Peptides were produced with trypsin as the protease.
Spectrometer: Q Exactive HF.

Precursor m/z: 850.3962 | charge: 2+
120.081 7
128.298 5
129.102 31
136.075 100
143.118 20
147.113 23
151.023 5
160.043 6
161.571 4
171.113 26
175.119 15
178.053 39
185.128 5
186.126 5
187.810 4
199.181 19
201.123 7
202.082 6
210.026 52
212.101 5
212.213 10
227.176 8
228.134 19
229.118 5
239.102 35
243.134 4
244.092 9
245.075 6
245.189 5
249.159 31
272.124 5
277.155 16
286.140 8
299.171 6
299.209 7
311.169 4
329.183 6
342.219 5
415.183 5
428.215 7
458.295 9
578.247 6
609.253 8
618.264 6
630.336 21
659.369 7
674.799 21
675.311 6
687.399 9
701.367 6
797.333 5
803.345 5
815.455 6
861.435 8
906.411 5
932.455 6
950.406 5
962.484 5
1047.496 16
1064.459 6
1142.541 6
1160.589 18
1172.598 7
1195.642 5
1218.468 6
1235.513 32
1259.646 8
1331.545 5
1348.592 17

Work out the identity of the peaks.
y2 +YG = 239.10, b2 +GL = 171.11, b3 +D = 286.14, b4 +E = 415.18, b5 +Y = 578.25, b8 +KDE = 950.41, b9 +N = 1064.46, b11 +GN = 1235.51, b11 2+ = 618.26, b12 +I = 1348.59, b12 2+ = 674.80, b7-H2O = 803.35, b11-NH3 = 1218.47, b11-H2O 2+ = 609.25, a2 = 143.12, immonium Y = 136.08

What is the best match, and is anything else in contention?
GLDEYKDENGNIIYG (confidence 99%)

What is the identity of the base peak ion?
Assignment for m/z 136.075: immonium Y, i.e. the immonium ion of tyrosine.

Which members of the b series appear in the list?
b2, b3, b4, b5, b8, b9, b11 and b12.

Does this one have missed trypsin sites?
Missed cleavage count: 1; located after K6.